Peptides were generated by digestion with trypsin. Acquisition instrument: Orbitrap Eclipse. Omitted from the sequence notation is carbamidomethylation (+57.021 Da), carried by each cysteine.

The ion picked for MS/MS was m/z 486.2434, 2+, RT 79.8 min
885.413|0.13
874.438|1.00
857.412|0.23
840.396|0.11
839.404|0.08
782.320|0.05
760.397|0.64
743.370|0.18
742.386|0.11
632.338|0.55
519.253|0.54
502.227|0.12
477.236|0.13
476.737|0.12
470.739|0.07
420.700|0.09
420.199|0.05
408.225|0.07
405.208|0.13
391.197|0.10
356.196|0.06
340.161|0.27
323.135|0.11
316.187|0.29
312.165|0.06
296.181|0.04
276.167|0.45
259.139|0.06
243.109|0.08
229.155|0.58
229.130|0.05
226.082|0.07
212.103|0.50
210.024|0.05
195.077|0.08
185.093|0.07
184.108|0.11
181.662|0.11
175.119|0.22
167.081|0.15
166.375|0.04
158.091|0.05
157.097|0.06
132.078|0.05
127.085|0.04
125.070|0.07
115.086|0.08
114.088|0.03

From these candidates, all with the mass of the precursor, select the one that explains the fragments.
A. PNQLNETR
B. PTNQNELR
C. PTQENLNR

A; PNQLNETR. Totals of matched b and y ions: 9 for A, 2 for B and 2 for C.

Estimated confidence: good, 90%
Identified fragments: y1-NH3+ at 158.091; y1+ at 175.119; a2+ at 184.108; b2-NH3+ at 195.077; b2+ at 212.103; int. NQ at 243.109; y2-NH3+ at 259.139; y2+ at 276.167; a3+ at 312.165; b3-NH3+ at 323.135; b3+ at 340.161; y3+ at 405.208; y4-NH3+ at 502.227; y4+ at 519.253; y5+ at 632.338; y6-H2O+ at 742.386; y6-NH3+ at 743.370; y6+ at 760.397; y7-NH3+ at 857.412; y7+ at 874.438